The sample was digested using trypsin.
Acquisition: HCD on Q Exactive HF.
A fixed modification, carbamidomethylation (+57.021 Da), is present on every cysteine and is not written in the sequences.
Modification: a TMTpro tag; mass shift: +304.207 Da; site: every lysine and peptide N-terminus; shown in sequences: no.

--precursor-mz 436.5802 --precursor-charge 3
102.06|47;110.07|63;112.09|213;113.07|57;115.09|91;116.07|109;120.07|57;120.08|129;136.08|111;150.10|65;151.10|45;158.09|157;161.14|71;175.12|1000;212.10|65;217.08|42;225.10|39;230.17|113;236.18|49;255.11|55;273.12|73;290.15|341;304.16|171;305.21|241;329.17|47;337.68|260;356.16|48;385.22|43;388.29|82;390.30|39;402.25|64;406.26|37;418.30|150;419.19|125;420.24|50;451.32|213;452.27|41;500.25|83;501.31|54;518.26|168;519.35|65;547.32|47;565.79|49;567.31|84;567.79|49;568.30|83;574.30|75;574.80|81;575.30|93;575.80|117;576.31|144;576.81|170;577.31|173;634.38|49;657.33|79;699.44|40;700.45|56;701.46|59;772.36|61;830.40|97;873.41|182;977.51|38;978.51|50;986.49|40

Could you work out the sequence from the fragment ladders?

Precursor m/z = 436.5802, charge = 3+, neutral mass = 1306.719 Da.

y ladder (C-terminus first), start = water + proton (19.018):
y1 175.12: +156.10 = R
y2 290.15: +115.03 = D
y3 419.19: +129.04 = E
y4 518.26: +99.07 = V
Last y ion to MH+: 789.47 = an unread stretch

From a start of one proton (1.007), the b ions read from the N-terminal end:
b1 418.30: +417.29 = L/I with the terminal +304.21
b2 519.35: +101.05 = T
b3 634.38: +115.03 = D

Given the precursor mass, the b ion at 634.38 and the y ion at 518.26 break bonds that are 156.09 apart: R

Peptide: LTDRVEDR | calculated mass: 1306.717 Da. Caveat: nothing in these steps tells L from I.

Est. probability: 99%
What each peak is:
102.06,immonium E
112.09,immonium R-NH3
158.09,y1-NH3
175.12,y1
217.08,internal TD
273.12,y2-NH3
290.15,y2
305.21,whole tag
329.17,y5-NH3^2
337.68,y5^2
385.22,internal RVE
390.30,a1
418.30,b1
419.19,y3
500.25,y4-H2O
518.26,y4
519.35,b2
567.31,b7^2
634.38,b3
657.33,y5-NH3
772.36,y6-NH3
873.41,y7-NH3